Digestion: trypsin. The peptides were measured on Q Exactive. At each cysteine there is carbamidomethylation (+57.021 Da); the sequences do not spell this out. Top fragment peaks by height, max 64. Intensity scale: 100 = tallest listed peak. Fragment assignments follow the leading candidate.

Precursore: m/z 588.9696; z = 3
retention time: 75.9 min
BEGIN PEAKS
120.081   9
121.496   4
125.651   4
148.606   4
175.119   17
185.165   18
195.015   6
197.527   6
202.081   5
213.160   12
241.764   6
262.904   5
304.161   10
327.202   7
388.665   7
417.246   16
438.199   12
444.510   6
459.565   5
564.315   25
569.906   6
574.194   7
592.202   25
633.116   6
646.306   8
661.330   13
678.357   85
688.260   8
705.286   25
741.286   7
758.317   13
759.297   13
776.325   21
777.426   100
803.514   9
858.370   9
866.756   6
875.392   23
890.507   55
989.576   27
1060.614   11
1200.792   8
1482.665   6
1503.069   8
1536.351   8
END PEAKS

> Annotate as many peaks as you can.
175.12 [y1], 304.16 [y2], 417.25 [y3], 564.32 [y4], 678.36 [y5], 777.43 [y6], 890.51 [y7], 989.58 [y8], 1060.61 [y9], 202.08 [b2], 592.20 [b5], 705.29 [b6], 776.33 [b7], 875.39 [b8], 661.33 [y5-17], 574.19 [b5-18], 688.26 [b6-17], 758.32 [b7-18], 759.30 [b7-17], 858.37 [b8-17], 185.17 [int VI-28], 213.16 [int VI], 327.20 [int IVN], 120.08 [imm. F]

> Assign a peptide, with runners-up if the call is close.
SNM(ox)DQLAVIVNFLER (high, 99%)